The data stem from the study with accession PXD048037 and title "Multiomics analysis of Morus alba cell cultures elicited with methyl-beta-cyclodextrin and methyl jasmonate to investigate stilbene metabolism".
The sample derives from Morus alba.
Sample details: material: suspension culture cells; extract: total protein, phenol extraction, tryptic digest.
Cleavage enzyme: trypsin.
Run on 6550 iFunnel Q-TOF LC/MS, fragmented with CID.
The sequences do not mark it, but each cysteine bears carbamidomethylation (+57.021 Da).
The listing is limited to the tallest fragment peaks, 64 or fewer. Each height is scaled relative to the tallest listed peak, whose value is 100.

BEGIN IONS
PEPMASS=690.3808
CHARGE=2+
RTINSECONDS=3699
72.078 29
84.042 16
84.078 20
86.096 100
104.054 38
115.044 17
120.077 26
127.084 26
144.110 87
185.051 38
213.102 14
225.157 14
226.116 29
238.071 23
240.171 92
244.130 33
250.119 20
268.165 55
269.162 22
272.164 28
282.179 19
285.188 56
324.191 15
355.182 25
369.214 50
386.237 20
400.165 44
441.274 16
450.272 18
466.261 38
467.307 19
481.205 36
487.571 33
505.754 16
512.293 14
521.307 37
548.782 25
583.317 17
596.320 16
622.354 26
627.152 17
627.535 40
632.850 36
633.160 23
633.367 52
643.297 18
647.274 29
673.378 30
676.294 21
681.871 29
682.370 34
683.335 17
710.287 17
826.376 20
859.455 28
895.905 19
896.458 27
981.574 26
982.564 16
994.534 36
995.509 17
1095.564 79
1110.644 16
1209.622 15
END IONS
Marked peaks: none made
ID: not identified